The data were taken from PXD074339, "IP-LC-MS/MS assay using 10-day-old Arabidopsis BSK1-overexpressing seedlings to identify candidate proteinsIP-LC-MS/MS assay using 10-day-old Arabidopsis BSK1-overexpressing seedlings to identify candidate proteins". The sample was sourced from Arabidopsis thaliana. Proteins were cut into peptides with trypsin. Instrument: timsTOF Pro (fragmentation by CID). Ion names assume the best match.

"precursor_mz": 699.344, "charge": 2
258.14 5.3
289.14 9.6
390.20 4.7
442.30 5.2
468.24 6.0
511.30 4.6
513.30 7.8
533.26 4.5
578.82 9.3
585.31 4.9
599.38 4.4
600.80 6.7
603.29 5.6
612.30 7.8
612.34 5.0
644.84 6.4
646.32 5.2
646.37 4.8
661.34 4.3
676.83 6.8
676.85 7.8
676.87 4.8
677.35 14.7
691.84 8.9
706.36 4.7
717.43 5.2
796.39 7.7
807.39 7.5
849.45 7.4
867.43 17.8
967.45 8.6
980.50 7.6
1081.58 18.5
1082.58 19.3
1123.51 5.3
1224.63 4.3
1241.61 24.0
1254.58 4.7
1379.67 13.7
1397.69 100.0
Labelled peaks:
precursor 1397.69
y10 1241.61
y9 isotope 1082.58
y9 1081.58
y7 867.43
a2 289.14
y10-H2O++ 612.30
y6 796.39
y8 980.50
y2-NH3 258.14
b9 1123.51
y3 390.20
Top hit: (+57.02)-VC(+57.02)TLADKYDQK, probability 85%
Modifications: carbamidomethylation on the N-terminus and carbamidomethylation on C2; Chemical formula: C59H96N16O21S; Share of listed intensity explained: 55%; Backbone bonds with an ion: 7 of 10; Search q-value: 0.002; Precursor neutral mass: 1396.673 Da; Stretches of unproven order: D6-Y8, Q10-K11